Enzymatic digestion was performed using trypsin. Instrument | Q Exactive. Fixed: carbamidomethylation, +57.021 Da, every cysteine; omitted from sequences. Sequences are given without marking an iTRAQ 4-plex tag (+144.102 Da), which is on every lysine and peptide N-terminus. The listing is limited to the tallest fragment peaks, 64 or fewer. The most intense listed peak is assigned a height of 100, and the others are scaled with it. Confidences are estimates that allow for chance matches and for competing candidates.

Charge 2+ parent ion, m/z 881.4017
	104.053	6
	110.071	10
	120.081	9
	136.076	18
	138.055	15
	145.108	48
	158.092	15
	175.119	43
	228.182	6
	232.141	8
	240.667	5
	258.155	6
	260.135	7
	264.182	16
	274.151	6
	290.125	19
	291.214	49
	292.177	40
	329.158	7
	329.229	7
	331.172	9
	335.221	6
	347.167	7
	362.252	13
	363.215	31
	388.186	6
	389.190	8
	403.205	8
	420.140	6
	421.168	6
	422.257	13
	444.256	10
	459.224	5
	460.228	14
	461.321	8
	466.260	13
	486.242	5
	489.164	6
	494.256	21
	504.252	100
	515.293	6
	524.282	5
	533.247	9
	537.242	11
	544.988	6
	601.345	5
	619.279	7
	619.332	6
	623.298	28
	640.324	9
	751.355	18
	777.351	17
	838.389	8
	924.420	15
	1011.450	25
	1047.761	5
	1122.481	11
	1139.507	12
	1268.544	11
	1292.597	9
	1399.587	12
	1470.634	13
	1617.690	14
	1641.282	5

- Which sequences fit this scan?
  FAMEQSFSADTGGGGR
Confidence: confident

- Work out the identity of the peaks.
  504.252 y6 | 145.108 tag ion | 175.119 y1 | 292.177 b1 | 363.215 b2 | 623.298 b4 | 1011.450 y11 | 494.256 b3 | 751.355 b5 | 777.351 y9 | 264.182 a1 | 924.420 y10 | 158.092 y1-NH3 | 1470.634 y15 | 466.260 a3 | 1399.587 y14 | 1139.507 y12 | 1268.544 y13 | 1122.481 y12-NH3 | 120.081 immonium F | 403.205 y5 | 232.141 y2 | 838.389 b6 | 329.158 y4-NH3 | 619.279 y7 | 104.053 immonium M | 335.221 a2 | 486.242 y6-H2O